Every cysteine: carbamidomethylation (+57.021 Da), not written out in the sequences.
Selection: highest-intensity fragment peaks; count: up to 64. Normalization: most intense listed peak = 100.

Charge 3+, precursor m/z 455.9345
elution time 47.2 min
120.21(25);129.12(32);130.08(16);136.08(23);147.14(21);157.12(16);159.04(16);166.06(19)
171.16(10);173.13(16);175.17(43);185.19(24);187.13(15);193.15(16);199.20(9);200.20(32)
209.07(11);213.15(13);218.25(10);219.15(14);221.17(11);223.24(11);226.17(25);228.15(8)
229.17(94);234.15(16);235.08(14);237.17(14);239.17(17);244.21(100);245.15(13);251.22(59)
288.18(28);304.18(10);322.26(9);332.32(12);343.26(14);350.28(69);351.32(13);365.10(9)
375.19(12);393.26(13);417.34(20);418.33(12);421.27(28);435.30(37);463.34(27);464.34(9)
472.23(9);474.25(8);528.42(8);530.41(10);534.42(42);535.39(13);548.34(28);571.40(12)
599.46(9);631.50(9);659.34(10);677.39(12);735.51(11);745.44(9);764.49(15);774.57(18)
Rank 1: IHVLAPSGTFVPK
Reliability: firm, 99%
Competing matches: none in contention
Modified residues: none
Backbone bonds with an ion: 8 of 12
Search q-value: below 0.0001
Protein's organism: Mycolicibacterium smegmatis
Measured neutral mass: 1364.782 Da
Ions assigned:
120.21: imm(F)
129.12: y1-18
147.14: y1
223.24: a2
226.17: y2-18
244.21: y2
251.22: b2
322.26: a3
343.26: y3
350.28: b3
351.32: b3 iso1
463.34: b4
464.34: b4 iso1
534.42: b5
535.39: b5 iso1
631.50: b6
735.51: y7

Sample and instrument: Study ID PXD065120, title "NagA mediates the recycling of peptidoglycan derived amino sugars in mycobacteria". This sample is of Mycolicibacterium smegmatis origin. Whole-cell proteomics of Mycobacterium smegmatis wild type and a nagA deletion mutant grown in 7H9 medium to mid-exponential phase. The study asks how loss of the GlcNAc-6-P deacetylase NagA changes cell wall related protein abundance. Recorded for this sample: material: whole cells; medium: Middlebrook 7H9; time: mid-exponential phase (OD600 0.8); genotype: wild type. Cleavage enzyme: trypsin. Source instrument: Orbitrap Fusion. Fragment m/z values are accurate only to about 0.5.